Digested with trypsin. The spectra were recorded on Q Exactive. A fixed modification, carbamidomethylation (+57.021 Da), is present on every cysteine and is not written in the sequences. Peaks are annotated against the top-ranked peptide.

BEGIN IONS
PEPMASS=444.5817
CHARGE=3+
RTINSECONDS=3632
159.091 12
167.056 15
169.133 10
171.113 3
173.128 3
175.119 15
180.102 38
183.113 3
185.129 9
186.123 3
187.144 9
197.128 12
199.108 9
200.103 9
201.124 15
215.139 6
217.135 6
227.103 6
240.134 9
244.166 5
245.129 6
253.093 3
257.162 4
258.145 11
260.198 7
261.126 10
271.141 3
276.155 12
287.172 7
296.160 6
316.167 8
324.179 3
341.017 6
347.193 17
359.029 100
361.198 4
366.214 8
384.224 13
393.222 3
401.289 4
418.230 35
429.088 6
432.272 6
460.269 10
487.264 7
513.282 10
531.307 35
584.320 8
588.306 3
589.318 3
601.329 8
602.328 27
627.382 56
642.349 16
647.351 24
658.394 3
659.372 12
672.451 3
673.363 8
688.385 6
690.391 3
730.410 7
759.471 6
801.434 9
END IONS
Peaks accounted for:
  276.155 y2 +EK
  347.193 y3 +A
  418.230 y4 +A
  659.372 y6 +QI
  730.410 y7 +A
  186.123 b2 +KG
  287.172 b3 +T
  384.224 b4 +P
  602.328 b6 +FA
  673.363 b7 +A
  258.145 y2-H2O
  642.349 y6-NH3
  366.214 b4-H2O
  513.282 b5-H2O
  584.320 b6-H2O
  271.141 int. AAQ
  316.167 int. PFA
First choice: KGTPFAAQIAAEK (99%)
Mods: none
Molecular formula: C60H98N16O18
Calculated mass: 1330.7245 Da
Mass error: -0.9 ppm
Share of listed intensity explained: 28%
Backbone bonds with an ion: 8 of 12
Neutral mass: 1330.723 Da
Order not fixed by the main ion series: K1-G2, F5-A6, Q8-I9, E12-K13